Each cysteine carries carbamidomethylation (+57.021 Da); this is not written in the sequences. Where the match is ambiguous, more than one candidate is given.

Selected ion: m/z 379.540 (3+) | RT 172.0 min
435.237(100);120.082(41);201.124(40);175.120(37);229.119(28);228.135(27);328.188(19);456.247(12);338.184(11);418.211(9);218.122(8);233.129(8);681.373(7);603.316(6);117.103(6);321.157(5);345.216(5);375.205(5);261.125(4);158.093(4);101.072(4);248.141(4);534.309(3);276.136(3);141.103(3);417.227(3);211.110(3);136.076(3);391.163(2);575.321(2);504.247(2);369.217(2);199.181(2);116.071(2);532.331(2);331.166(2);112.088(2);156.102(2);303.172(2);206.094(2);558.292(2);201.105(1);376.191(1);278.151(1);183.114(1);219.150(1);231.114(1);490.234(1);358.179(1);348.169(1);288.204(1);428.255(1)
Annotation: y1 +R (175.120), y2 +Y (338.184), y3 +P (435.237), y3++ (218.122), y4 +V (534.309), y5 +F (681.373), b2 +DI (229.119), b3 +V (328.188), b4 +Q (456.247), b5 +F (603.316), y1-NH3 (158.093), y2-NH3 (321.157), y3-H2O (417.227), y3-NH3 (418.211), b2-H2O (211.110), a2 (201.124), a4 (428.255), a5 (575.321), internal VQ (228.135), internal PY-CO (233.129), internal QF-CO (248.141), internal PY (261.125), internal QF (276.136), internal VQF (375.205), imm(Q) (101.072), imm(R-NH3) (112.088), imm(F) (120.082), imm(Y) (136.076)
Best match: DIVQFVPYR
How sure: probable
Precursor neutral mass: 1135.598 Da

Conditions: This sample is of Homo sapiens origin. enzyme=trypsin. Dissociation method: HCD.